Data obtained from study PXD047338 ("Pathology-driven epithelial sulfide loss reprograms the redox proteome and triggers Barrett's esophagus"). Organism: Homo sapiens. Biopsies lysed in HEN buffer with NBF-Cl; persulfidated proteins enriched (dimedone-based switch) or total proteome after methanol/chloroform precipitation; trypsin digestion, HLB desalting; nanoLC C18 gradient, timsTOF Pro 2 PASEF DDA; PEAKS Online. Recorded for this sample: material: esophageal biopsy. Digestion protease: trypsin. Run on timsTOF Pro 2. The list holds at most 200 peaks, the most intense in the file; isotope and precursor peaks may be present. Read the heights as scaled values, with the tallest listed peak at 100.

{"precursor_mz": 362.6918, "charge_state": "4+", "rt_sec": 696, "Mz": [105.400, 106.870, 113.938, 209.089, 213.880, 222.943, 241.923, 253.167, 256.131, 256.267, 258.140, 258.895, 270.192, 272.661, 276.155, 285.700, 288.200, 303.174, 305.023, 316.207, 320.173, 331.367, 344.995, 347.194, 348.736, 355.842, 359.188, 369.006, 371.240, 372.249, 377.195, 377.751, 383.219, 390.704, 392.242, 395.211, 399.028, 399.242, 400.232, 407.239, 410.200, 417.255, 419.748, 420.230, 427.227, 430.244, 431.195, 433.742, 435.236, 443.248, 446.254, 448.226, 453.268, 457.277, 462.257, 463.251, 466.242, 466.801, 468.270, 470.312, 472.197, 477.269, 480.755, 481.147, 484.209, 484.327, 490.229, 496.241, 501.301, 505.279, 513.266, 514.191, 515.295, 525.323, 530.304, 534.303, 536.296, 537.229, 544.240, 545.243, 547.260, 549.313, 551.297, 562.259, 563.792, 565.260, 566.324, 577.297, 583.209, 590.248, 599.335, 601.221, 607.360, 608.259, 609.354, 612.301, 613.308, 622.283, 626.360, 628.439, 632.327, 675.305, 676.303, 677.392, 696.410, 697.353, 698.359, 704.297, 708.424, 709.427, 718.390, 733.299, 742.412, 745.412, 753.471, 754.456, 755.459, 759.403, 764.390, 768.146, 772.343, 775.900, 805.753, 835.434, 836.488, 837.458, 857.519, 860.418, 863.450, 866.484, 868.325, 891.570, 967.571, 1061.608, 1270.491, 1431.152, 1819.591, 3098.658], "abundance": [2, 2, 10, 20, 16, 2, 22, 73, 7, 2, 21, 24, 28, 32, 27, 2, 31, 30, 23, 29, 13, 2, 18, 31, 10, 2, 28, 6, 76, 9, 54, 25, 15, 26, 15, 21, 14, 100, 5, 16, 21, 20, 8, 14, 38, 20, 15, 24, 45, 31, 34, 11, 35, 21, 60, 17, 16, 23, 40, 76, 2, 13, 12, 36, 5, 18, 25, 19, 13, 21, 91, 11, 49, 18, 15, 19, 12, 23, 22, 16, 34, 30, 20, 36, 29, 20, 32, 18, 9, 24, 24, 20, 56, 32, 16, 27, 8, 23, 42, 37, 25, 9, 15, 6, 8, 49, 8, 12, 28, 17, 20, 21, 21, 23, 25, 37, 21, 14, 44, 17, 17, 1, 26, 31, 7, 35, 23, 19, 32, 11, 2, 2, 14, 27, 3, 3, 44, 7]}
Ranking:
1. LRELNKEM[+15.9949]AAEK (prob. 99%)
Chemical formula: C60H106N18O21S; Monoisotopic mass: 1446.7501 Da; Error: -8.3 ppm; Share of listed intensity explained: 18%; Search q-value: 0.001; Organism: Homo sapiens; Measured neutral mass: 1446.738 Da
Fragment ions: b2-NH3 (253.167), y2-H2O (258.140), b2 (270.192), y2 (276.155), y3 (347.194), a3 (371.240), b3 (399.242), b7-NH3^2+ (433.742), y5-H2O (547.260), b9^2+ (551.297), y5 (565.260), b5 (626.360), y6-H2O (676.303), b6 (754.456), b6 M+1 (755.459), b7-NH3 (866.484)